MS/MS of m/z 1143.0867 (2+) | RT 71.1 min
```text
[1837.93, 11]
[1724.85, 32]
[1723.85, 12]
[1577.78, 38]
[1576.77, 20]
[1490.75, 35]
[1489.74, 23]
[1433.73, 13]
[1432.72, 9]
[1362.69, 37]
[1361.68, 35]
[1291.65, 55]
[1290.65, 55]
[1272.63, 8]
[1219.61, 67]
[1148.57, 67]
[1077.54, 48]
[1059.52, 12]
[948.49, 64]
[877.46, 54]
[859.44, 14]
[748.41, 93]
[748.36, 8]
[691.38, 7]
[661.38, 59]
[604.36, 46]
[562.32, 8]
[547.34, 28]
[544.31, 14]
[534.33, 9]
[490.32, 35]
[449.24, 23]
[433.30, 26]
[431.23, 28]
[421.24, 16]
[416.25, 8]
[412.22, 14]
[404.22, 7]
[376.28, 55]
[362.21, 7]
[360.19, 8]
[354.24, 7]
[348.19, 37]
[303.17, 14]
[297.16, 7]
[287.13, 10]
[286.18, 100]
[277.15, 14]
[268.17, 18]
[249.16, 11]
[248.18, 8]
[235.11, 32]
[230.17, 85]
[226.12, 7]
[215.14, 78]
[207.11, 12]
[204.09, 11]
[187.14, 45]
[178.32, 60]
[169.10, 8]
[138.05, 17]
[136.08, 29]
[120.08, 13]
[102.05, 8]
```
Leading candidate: TLAYLFSGAAAAAEAESGGGGGK(+229.16)
Reliability: 99%
Competing matches: none close
PTMs: a TMT 6/10/11-plex tag on K23
Molecular formula: C97[13C]4H158N25[15N]O34
Precursor mass error: +2.2 ppm
Explained intensity: 85%
Backbone bonds with an ion: 21 of 22
Protein match: Myosin-1 (Myh1, Q5SX40)
Location: 619-641
Interpreted peaks:
```text
[1837.93, 11] <none>
[1724.85, 32] <none>
[1723.85, 12] <y18>
[1577.78, 38] <none>
[1576.77, 20] <y17>
[1490.75, 35] <y16 13C>
[1489.74, 23] <y16>
[1433.73, 13] <y15 13C>
[1432.72, 9] <y15>
[1362.69, 37] <y14 13C>
[1361.68, 35] <y14>
[1291.65, 55] <y13 13C>
[1290.65, 55] <y13>
[1272.63, 8] <y13-H2O>
[1219.61, 67] <y12>
[1148.57, 67] <y11>
[1077.54, 48] <y10>
[1059.52, 12] <y10-H2O>
[948.49, 64] <y9>
[877.46, 54] <y8>
[859.44, 14] <y8-H2O>
[748.41, 93] <y7>
[748.36, 8] <none>
[691.38, 7] <b6-H2O>
[661.38, 59] <y6>
[604.36, 46] <y5>
[562.32, 8] <b5>
[547.34, 28] <y4>
[544.31, 14] <b5-H2O>
[534.33, 9] <a5>
[490.32, 35] <y3>
[449.24, 23] <b4>
[433.30, 26] <y2>
[431.23, 28] <b4-H2O>
[421.24, 16] <a4>
[416.25, 8] <none>
[412.22, 14] <none>
[404.22, 7] <none>
[376.28, 55] <y1>
[362.21, 7] <none>
[360.19, 8] <none>
[354.24, 7] <none>
[348.19, 37] <int LAY>
[303.17, 14] <none>
[297.16, 7] <none>
[287.13, 10] <int SGAA>
[286.18, 100] <b3>
[277.15, 14] <int YL>
[268.17, 18] <b3-H2O>
[249.16, 11] <int YL-CO>
[248.18, 8] <none>
[235.11, 32] <int AY>
[230.17, 85] <whole tag>
[226.12, 7] <none>
[215.14, 78] <b2>
[207.11, 12] <int AY-CO>
[204.09, 11] <none>
[187.14, 45] <a2>
[178.32, 60] <none>
[169.10, 8] <none>
[138.05, 17] <none>
[136.08, 29] <Y immonium>
[120.08, 13] <F immonium>
[102.05, 8] <E immonium>
```

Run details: Organism(s): Mus musculus. The sample: strain: C57BL/6J; material: quadriceps muscle; extract: TiO2 phosphopeptide enrichment (acetyl-lysine flow-through); sex: female; mixed groups: young, aged, aged + Corylin, pooled reference. Enzyme used for proteolysis: trypsin. Recorded on Orbitrap Fusion Lumos.